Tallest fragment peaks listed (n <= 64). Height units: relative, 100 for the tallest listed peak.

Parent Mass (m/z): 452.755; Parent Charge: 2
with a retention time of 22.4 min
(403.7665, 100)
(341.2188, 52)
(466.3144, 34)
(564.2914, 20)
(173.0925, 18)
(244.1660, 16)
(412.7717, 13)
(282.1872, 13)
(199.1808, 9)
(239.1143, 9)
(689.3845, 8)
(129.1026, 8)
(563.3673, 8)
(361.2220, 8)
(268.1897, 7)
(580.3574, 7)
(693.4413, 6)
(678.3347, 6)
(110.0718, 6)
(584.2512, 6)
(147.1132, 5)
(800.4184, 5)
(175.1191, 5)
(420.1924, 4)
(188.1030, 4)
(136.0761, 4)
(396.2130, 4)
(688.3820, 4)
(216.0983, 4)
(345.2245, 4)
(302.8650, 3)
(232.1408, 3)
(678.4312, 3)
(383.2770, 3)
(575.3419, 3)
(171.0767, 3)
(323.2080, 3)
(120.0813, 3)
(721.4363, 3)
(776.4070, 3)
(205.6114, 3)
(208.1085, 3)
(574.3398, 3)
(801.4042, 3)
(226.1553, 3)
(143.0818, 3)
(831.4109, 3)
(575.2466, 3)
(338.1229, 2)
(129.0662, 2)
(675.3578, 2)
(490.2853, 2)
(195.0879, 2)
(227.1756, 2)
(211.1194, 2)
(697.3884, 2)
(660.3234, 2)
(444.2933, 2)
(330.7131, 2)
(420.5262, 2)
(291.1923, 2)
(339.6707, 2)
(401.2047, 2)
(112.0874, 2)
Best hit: IIRT[Phospho]PPK, very high
PTMs: phosphorylation on T4
Molecular formula: C38H70N11O12P
Share of listed intensity explained: 64%
Cleavage: one end was not made by the enzyme
Order not fixed by the main ion series: none
Annotation: 112.0874 [imm R-NH3], 129.1026 [y1-H2O], 147.1132 [y1], 199.1808 [a2], 226.1553 [y2-H2O], 227.1756 [b2], 244.1660 [y2], 282.1872 [b5-H3PO4²⁺], 323.2080 [y3-H2O], 330.7131 [b6-H3PO4²⁺], 338.1229 [internal RT[Phospho]], 339.6707 [y5²⁺], 341.2188 [y3], 383.2770 [b3], 396.2130 [y6²⁺], 403.7665 [precursor-H3PO4²⁺], 466.3144 [b4-H3PO4], 563.3673 [b5-H3PO4], 564.2914 [b4], 580.3574 [y5-H3PO4], 660.3234 [y5-H2O], 678.3347 [y5], 693.4413 [y6-H3PO4]

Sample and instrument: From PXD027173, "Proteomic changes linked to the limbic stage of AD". Species sampled: Homo sapiens. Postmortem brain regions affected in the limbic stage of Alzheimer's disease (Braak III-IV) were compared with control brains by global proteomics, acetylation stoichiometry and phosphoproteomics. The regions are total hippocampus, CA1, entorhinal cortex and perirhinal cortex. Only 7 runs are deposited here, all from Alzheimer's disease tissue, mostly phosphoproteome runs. Sample details: material: brain tissue, entorhinal cortex; clinical group: Alzheimer's disease (Braak stage III-IV); extract: Fe(III)-IMAC phosphopeptide enrichment. Protein digestion was performed with trypsin. Instrument: Q Exactive HF (fragmentation by HCD).